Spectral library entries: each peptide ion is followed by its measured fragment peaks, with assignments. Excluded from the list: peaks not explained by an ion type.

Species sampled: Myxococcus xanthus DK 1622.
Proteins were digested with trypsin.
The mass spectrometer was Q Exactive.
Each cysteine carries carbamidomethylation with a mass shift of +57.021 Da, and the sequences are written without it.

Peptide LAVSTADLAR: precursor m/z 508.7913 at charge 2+
72.082 [41] <immonium V>
74.061 [4] <immonium T>
86.097 [100] <immonium L/I>
88.040 [3] <immonium D>
143.118 [5] <internal AV-CO>
157.134 [34] <a2+>
159.113 [3] <internal VS-CO>
171.113 [3] <internal AV>
175.119 [21] <y1+>
185.129 [42] <b2+>
187.107 [4] <internal VS>
201.123 [46] <internal DL-CO>
229.117 [9] <internal DL>
246.157 [3] <y2+>
284.197 [3] <b3+>
314.675 [3] <y6-H2O++>
359.240 [8] <y3+>
474.268 [4] <y4+>
646.353 [10] <y6+>
733.385 [29] <y7+>
832.453 [17] <y8+>
903.489 [6] <y9+>
Chance of being right: 99%

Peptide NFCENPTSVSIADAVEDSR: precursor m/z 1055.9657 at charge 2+
175.120 [8] <y1+>
234.124 [20] <a2+>
244.093 [3] <internal EN>
262.119 [15] <b2+>
262.151 [36] <y2+>
290.080 [14] <internal CE>
377.179 [9] <y3+>
386.114 [3] <internal CEN-H2O>
404.124 [27] <internal CEN>
422.149 [28] <b3+>
437.151 [5] <internal FCE>
506.221 [14] <y4+>
551.191 [17] <b4+>
605.287 [9] <y5+>
637.239 [2] <a5+>
648.210 [9] <b5-NH3+>
665.234 [12] <b5+>
676.325 [25] <y6+>
723.857 [3] <y14++>
791.350 [12] <y7+>
862.391 [32] <y8+>
975.476 [16] <y9+>
1031.419 [3] <b9-H2O+>
1044.492 [2] <y10-H2O+>
1062.506 [78] <y10+>
1161.572 [22] <y11+>
1248.605 [23] <y12+>
1349.653 [11] <y13+>
1428.698 [10] <y14-H2O+>
1446.706 [100] <y14+>
1560.739 [26] <y15+>
1671.790 [3] <y16-H2O+>
1689.793 [14] <y16+>
Chance of being right: 90%